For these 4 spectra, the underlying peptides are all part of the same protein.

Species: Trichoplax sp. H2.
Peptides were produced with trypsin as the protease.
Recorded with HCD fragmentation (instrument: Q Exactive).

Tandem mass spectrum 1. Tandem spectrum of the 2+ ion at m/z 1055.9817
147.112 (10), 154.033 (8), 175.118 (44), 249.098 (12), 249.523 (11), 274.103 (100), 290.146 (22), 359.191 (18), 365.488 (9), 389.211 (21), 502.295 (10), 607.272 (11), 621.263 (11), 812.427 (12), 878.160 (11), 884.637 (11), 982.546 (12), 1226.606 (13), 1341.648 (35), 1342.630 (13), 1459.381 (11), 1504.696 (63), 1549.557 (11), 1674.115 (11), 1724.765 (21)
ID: TGDIGYYDDEGLFYLVDR
Confidence in the match: 0.99
Could also be: none
Peaks accounted for: 175.118 y1, 290.146 y2, 389.211 y3, 502.295 y4, 812.427 y6, 982.546 y8, 1226.606 y10, 1341.648 y11, 1504.696 y12, 1724.765 y14, 274.103 b3, 607.272 b6

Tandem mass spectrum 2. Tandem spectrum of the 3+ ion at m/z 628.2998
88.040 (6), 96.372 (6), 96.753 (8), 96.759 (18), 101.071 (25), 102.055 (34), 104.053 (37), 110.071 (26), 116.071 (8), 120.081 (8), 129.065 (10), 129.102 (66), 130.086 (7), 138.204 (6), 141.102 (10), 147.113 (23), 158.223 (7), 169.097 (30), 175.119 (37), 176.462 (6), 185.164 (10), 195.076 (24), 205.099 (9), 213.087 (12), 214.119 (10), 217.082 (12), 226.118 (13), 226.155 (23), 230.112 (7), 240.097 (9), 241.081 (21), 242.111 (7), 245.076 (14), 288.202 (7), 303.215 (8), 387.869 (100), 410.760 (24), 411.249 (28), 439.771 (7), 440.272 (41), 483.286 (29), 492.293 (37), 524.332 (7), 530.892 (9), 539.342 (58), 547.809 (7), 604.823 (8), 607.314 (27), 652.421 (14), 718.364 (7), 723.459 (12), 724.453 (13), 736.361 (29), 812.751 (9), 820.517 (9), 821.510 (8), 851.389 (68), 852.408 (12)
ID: KPKETSETMDEDGFLR
Confidence in the match: 0.99
Could also be: none
Peaks accounted for: 175.119 y1, 288.202 y2, 492.293 y4, 607.314 y5, 736.361 y6, 851.389 y7, 226.155 b2, 483.286 b4, 88.040 immonium D, 102.055 immonium E, 104.053 immonium M, 120.081 immonium F

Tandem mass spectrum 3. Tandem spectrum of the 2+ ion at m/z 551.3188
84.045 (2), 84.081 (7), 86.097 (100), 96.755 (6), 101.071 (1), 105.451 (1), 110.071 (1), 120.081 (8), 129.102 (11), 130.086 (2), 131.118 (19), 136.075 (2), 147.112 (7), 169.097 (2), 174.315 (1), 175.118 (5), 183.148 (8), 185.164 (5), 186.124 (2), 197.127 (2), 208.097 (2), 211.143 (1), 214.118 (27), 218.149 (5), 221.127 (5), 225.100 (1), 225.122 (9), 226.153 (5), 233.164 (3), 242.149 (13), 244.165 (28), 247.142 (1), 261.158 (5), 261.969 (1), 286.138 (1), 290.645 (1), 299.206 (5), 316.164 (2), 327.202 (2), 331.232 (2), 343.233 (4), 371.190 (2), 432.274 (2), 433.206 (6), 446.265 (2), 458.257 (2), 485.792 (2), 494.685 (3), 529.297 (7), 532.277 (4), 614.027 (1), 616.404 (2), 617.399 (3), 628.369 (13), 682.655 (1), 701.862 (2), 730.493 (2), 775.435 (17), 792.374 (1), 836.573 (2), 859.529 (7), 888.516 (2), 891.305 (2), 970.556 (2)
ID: GGVIFVADVPK
Confidence in the match: 0.99
Could also be: none
Peaks accounted for: 147.112 y1, 244.165 y2, 343.233 y3, 458.257 y4, 529.297 y5, 628.369 y6, 775.435 y7, 888.516 y8, 214.118 b3, 327.202 b4, 129.102 y1-H2O, 130.086 y1-NH3, 226.153 y2-H2O, 970.556 y9-NH3, 186.124 a3, 299.206 a4, 197.127 internal VP, 233.164 internal IF-CO, 247.142 internal FV, 261.158 internal IF, 286.138 internal VAD, 433.206 internal FVAD, 84.081 immonium K-NH3, 86.097 immonium L/I, 120.081 immonium F

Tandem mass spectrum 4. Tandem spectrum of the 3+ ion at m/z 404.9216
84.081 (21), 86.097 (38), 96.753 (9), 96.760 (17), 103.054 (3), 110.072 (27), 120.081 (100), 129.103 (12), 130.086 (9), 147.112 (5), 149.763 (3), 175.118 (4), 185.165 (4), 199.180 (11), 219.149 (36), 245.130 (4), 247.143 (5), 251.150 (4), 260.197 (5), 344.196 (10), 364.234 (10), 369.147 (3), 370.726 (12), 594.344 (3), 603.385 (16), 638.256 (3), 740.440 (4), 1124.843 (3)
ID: FVILHPFVIK
Confidence in the match: 0.99
Could also be: none
Peaks accounted for: 147.112 y1, 260.197 y2, 603.385 y5, 740.440 y6, 370.726 y6^2, 247.143 b2, 129.103 y1-H2O, 130.086 y1-NH3, 219.149 a2, 245.130 internal PF, 251.150 internal LH, 344.196 internal PFV, 364.234 internal ILH, 84.081 immonium K-NH3, 86.097 immonium L/I, 110.072 immonium H, 120.081 immonium F

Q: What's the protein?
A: 4-coumarate--CoA ligase (TRIADDRAFT_37979, B3S1W0, Trichoplax adhaerens).

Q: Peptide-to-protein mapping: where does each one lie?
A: FVILHPFVIK (70-79), KPKETSETMDEDGFLR (340-355), TGDIGYYDDEGLFYLVDR (356-373), GGVIFVADVPK (450-460).

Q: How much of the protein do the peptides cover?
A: A total of 55 of 478 residues (12%).